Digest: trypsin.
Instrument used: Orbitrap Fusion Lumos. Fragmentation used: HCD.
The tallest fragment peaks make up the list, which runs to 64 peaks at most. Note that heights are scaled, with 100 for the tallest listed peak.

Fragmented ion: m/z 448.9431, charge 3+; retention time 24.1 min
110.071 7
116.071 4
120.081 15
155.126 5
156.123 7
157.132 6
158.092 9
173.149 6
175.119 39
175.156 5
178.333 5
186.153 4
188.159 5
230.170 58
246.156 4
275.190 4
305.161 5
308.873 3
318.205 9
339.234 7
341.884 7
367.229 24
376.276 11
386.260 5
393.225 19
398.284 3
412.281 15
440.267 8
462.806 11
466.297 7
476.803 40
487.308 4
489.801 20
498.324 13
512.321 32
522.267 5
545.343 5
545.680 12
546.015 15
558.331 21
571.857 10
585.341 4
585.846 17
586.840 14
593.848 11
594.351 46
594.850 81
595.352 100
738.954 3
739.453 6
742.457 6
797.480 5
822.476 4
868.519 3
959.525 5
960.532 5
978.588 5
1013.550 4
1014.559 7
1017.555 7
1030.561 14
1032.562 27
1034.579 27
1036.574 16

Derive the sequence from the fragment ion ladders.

Precursor m/z 448.9431, charge 3+, neutral mass 1343.807 Da.

With water plus a proton (19.018) as the starting point, the y ladder from the C-terminus reads:
y1 175.119: +156.101 = R
y3 393.225: +218.106 = a gap, perhaps A + F
y4 522.267: +129.042 = E
y6 978.588: +456.321 = a gap, perhaps K(+229.16) + V
Step from the last y ion to MH+: 366.23 = H with the terminal +229.16

b ladder (N-terminus first), start = proton (1.007):
b1 367.229: +366.222 = H with the terminal +229.16
b2 466.297: +99.068 = V

From b 466.297, y 522.267 and the neutral mass: 357.26 = K(+229.16)

Sequence with mass gaps: [TMT6plex]-HVK[TMT6plex]E[gap 218.106]R.

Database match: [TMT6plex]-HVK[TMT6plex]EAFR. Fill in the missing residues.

AF accounts for the 218.106 gap (calc. 218.106).
The peptide's calculated mass is 1343.808 Da.

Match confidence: 99%
Ions assigned: intact tag = 230.17, b4++ = 476.80, y1 = 175.12, b5++ = 512.32, b1 = 367.23, y6++ = 489.80, y3 = 393.23, b3++ = 412.28, imm(F) = 120.08, y1-NH3 = 158.09, y5++ = 440.27, b2 = 466.30, a1 = 339.23, imm(H) = 110.07, y6 = 978.59, y2-NH3 = 305.16, y4 = 522.27